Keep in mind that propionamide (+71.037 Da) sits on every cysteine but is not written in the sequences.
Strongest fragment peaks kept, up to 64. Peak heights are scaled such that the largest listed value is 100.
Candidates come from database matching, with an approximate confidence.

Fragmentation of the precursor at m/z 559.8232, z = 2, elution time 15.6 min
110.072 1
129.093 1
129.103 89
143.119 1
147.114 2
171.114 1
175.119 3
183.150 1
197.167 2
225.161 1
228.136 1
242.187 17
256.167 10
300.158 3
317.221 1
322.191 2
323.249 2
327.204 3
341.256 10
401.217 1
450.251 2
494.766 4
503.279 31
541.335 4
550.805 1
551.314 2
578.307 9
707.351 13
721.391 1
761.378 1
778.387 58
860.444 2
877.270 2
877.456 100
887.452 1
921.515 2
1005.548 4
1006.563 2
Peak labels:
175.12: y1
322.19: y2
450.25: y3
578.31: y4
707.35: y5
778.39: y6
877.46: y7
1005.55: y8
503.28: y8++
242.19: b2
341.26: b3
541.34: b5
494.77: y8-NH3++
225.16: b2-NH3
323.25: b3-H2O
143.12: VA-CO internal
171.11: VA internal
300.16: VAE internal
ID: IKVAEQQFR
Estimated probability: 99%
Could also be: none close
Molecular formula: C50H83N15O14
Theoretical neutral mass: 1117.6244 Da
Bond coverage: 8 of 8
Order taken from the database: none

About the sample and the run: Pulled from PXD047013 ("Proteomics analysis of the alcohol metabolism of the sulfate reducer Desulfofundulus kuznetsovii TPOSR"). Source organism: Desulfofundulus sp. TPOSR. Sample conditions: strain: TPOSR (DSM 110707); genome: GCF_011393055.1; material: cells; treatment: lactate (20 mM) as electron donor; time: mid-exponential phase. Digest: trypsin. Recorded with HCD fragmentation (instrument: Orbitrap Exploris 480).